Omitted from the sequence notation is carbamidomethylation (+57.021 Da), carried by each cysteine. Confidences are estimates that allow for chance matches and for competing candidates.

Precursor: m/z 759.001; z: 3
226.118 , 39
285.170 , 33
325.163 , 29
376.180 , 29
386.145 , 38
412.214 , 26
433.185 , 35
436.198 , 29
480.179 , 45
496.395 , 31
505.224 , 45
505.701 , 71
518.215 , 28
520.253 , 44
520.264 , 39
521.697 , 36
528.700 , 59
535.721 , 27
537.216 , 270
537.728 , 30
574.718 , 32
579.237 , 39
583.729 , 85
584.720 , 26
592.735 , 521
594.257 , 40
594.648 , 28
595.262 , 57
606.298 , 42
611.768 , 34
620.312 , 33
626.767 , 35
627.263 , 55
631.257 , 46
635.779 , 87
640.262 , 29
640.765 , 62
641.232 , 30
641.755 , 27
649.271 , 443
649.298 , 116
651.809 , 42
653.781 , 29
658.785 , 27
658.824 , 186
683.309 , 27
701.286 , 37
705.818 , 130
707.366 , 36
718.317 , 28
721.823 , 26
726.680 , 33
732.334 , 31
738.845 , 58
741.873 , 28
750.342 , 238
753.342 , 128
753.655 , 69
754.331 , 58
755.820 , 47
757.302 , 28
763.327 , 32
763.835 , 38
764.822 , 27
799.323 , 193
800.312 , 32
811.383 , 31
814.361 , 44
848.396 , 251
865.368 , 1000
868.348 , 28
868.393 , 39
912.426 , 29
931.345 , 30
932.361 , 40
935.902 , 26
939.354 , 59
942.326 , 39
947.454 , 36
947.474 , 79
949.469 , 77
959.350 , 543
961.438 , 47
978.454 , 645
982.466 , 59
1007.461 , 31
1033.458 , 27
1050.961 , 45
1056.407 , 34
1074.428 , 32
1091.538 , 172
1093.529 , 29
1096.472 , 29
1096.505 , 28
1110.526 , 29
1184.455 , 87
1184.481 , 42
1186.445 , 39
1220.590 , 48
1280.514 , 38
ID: SSAETHADCPQLLDTEDMVR
Est. probability: 0.99
PTMs: only the fixed ones
Elemental formula: C91H147N27O37S2
Calculated mass: 2273.9893 Da
Explained intensity: 63%
Precursor neutral mass: 2273.981 Da
Peak assignments: 520.253 (y4), 649.298 (y5), 750.342 (y6), 865.368 (y7), 433.185 (y7++), 978.454 (y8), 1091.538 (y9), 658.824 (y11++), 738.845 (y12++), 799.323 (b8), 959.350 (b9), 480.179 (b9++), 1056.407 (b10), 528.700 (b10++), 1184.455 (b11), 592.735 (b11++), 649.271 (b12++), 705.818 (b13++), 763.327 (b14++), 935.902 (b17++), 1050.961 (b19++), 732.334 (y6-H2O), 961.438 (y8-NH3), 583.729 (b11-H2O++), 1280.514 (b12-NH3), 640.262 (b12-H2O++), 640.765 (b12-NH3++), 754.331 (b14-H2O++), 753.342 (parent-NH3+++), 226.118 (internal PQ), 386.145 (internal CPQ), 763.835 (b14++ 13C)

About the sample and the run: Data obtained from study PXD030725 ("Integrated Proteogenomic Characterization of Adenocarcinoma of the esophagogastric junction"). Species sampled: Homo sapiens. Sample conditions: material: esophagogastric junction tissue. Protease for the digest: trypsin. For these measurements the instrument was autoflex.